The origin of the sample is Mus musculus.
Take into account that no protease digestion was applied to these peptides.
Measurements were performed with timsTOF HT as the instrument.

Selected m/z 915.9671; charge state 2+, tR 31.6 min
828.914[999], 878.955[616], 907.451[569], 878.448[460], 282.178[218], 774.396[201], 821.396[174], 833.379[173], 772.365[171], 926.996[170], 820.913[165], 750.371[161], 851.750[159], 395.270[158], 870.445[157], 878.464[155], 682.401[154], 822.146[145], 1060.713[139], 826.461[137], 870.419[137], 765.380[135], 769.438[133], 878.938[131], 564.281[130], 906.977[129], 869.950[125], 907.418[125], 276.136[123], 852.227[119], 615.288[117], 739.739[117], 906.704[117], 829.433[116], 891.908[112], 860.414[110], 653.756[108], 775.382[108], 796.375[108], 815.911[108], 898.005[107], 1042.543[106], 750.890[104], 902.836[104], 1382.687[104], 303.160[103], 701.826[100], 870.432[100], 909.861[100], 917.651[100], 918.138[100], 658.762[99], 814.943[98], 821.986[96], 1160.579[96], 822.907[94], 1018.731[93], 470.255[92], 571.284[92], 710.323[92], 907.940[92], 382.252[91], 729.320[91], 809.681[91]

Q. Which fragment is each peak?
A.
* 828.91 = b16 2+
* 878.96 = b17 2+ isotope
* 907.45 = p-NH3 2+
* 878.45 = b17 2+
* 282.18 = b3
* 772.37 = y7-H2O
* 395.27 = b4
* 682.40 = b6
* 826.46 = b8
* 769.44 = b7
* 564.28 = y5
* 775.38 = y15 2+
* 303.16 = y3
* 710.32 = y14-NH3 2+

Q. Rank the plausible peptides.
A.
  LPAIMRSGASGPENFQVG, high

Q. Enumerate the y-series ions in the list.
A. y3, y5 and y15.

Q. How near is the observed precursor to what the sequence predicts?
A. The calculated m/z is 915.9620, so the error is +5.6 ppm.

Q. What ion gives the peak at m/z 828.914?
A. m/z 828.914 is assigned as b16 2+, that is, the first 16 residues (LPAIMRSGASGPENFQ), charge 2+.